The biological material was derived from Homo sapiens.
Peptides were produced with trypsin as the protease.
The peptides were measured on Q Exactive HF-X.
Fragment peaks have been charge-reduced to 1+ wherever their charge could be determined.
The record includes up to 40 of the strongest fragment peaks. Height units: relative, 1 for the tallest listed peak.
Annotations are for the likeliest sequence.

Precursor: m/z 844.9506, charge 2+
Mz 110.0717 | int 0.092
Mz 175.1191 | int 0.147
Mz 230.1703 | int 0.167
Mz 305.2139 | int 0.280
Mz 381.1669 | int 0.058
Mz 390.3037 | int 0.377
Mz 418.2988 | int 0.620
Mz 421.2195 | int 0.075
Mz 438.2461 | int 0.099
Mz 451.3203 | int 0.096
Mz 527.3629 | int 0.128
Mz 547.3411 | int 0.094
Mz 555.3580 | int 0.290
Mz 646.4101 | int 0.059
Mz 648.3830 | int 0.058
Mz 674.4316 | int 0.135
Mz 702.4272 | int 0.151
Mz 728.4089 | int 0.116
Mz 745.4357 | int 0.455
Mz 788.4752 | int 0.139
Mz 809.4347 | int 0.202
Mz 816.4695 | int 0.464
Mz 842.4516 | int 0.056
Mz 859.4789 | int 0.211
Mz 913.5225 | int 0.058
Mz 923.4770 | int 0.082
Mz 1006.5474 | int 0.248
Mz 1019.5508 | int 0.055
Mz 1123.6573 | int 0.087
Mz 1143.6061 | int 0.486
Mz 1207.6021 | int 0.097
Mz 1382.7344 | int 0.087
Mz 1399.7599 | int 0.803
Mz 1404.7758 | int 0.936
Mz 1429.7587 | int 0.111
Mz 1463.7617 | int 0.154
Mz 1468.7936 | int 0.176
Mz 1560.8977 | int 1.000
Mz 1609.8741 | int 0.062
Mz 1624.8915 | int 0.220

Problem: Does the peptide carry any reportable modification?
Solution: Modified: yes (a TMTpro tag on the N-terminus, oxidation on M9 and oxidation on M10).

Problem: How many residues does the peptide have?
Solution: Residue count: 11.

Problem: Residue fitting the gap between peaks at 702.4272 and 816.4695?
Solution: It works out to 114.0423, which fits asparagine (N) (residue mass 114.0429).

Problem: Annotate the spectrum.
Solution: 110.0717 = imm. H; 175.1191 = y1; 305.2139 = whole tag; 390.3037 = a1; 418.2988 = b1; 527.3629 = a2; 555.3580 = b2; 674.4316 = a3; 702.4272 = b3; 788.4752 = a4; 809.4347 = y7-CH4SO; 816.4695 = b4; 913.5225 = b5; 923.4770 = y8-CH4SO; 1123.6573 = b7; 1207.6021 = y10-CH4SO

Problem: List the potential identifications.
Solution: (tmtpro)-IHFNPPLPM(ox)M(ox)R
Match confidence: almost certain

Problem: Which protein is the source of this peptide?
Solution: Amine oxidase [flavin-containing] B (MAOB, P27338), residues 272 to 282.

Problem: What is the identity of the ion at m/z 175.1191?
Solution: The m/z 175.1191 peak is y1, meaning the last residue (R), charge 1+.

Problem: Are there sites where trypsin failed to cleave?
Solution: None were missed.

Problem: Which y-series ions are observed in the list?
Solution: y1.